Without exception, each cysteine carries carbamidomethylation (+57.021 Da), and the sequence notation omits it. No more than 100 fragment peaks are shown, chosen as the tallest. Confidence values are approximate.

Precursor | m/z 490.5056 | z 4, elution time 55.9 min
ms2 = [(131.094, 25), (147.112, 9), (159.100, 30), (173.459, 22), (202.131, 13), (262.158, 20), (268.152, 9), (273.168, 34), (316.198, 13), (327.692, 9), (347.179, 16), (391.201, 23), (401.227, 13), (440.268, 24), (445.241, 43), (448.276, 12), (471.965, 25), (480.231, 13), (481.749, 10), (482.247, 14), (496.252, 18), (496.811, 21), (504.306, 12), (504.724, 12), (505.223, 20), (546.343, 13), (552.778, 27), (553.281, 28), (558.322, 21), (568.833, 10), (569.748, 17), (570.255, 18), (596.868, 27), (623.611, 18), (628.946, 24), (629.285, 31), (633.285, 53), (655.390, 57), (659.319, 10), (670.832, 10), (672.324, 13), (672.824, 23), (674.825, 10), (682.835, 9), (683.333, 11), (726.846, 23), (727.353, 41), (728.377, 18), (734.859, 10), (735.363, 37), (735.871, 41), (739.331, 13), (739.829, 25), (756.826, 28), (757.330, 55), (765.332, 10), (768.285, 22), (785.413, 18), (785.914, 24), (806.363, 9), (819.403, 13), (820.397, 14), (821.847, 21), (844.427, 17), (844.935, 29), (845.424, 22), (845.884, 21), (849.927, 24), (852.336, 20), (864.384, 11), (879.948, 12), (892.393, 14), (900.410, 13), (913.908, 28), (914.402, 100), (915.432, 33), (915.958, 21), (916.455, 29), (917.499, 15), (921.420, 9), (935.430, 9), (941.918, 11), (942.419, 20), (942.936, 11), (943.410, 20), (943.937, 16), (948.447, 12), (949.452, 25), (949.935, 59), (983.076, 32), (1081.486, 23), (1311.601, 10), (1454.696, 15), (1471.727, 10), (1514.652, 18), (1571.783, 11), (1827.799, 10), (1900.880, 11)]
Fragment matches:
m/z 131.094: z1
m/z 147.112: y1
m/z 202.131: z2
m/z 262.158: c2
m/z 273.168: z3
m/z 327.692: z6++
m/z 391.201: c3
m/z 401.227: z4
m/z 440.268: z8++
m/z 496.811: z9++
m/z 505.223: c4-H
m/z 546.343: z10++
m/z 596.868: z11++
m/z 655.390: z6+H
m/z 768.285: c6
m/z 785.413: z14++
m/z 785.914: z14++ 13C
m/z 844.427: c14++
m/z 844.935: c14++ 13C
m/z 849.927: z15++
m/z 879.948: c15++
m/z 1081.486: c9
Putative IDs:
* LMEDM(ox)DTVIKPRPQAAK | confident, 99%
Formula: C83H143N23O27S2
Calculated monoisotopic mass: 1957.9965 Da
Mass error: -1.6 ppm
Intensity explained: 23%
Bond coverage: 11 of 16
Protein match: Calmodulin-regulated spectrin-associated protein 2 (Camsap2, Q8C1B1)
Protein positions: 1216-1232
Protein's organism: Mus musculus
Precursor neutral mass: 1957.993 Da

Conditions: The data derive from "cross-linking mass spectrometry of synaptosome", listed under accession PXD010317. Species of origin: Mus musculus. Protease for the digest: trypsin. Note that the data were acquired on LTQ Orbitrap Elite with ETD fragmentation.